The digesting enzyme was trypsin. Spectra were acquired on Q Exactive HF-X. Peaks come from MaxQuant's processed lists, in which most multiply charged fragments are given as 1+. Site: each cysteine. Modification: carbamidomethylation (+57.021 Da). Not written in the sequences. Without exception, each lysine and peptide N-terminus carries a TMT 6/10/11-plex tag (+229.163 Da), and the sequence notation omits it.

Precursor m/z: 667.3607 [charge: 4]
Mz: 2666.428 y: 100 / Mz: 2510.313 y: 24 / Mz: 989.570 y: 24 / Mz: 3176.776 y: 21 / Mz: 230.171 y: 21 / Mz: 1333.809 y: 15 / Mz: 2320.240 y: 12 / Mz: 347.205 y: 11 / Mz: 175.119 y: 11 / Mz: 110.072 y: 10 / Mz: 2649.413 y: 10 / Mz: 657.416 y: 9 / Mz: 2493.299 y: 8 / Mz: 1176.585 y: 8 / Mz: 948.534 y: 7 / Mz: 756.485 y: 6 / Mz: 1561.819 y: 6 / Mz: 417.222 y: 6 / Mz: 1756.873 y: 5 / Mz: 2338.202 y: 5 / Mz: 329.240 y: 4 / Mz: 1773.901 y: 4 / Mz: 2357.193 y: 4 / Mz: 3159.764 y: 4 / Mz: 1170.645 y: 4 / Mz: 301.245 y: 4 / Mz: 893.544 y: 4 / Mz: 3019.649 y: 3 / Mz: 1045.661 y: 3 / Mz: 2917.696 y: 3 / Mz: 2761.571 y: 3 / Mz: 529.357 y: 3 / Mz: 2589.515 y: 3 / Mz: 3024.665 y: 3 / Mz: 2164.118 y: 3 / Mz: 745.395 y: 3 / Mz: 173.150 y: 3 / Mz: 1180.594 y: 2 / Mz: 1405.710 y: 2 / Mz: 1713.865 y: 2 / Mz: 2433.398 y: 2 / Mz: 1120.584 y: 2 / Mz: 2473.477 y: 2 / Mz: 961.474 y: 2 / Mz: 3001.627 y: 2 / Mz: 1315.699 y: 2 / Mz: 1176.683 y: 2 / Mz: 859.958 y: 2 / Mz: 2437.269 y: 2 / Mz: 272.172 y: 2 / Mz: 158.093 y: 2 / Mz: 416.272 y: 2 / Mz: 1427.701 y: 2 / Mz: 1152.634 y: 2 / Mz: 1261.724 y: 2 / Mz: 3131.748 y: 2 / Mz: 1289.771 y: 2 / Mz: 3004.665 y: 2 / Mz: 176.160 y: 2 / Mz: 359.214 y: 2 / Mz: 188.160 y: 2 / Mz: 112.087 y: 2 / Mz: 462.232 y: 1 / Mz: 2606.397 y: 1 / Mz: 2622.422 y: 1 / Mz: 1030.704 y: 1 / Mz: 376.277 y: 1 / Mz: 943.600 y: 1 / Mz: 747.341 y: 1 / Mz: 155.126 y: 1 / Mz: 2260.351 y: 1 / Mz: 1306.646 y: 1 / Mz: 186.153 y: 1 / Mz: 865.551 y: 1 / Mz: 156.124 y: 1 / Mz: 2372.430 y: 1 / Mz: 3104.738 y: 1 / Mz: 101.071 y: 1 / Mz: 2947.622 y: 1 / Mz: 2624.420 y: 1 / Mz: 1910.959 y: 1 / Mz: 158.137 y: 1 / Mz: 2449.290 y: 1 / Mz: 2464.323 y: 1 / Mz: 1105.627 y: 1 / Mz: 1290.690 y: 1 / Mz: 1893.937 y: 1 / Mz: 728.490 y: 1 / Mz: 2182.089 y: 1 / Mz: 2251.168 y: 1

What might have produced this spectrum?
VSLQVHPDRVGEGDKEDATR - 99%

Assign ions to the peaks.
101.071 -> imm Q, 110.072 -> imm H, 112.087 -> imm R-NH3, 158.093 -> y1-NH3, 175.119 -> y1, 230.171 -> tag ion, 301.245 -> a1, 329.240 -> b1, 347.205 -> y3, 416.272 -> b2, 462.232 -> y4, 529.357 -> b3, 657.416 -> b4, 728.490 -> a5, 756.485 -> b5, 859.958 -> b14 2+, 865.551 -> a6, 893.544 -> b6, 948.534 -> y6, 1105.627 -> b8, 1120.584 -> y8, 1261.724 -> b9, 1306.646 -> y10, 1405.710 -> y11, 1561.819 -> y12, 1756.873 -> y14-NH3, 1773.901 -> y14, 1893.937 -> y15-NH3, 1910.959 -> y15, 2251.168 -> y18, 2320.240 -> b17, 2338.202 -> y19, 2666.428 -> precursor

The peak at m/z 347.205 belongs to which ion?
That peak, m/z 347.205, is y3: the last 3 residues (ATR), charge 1+.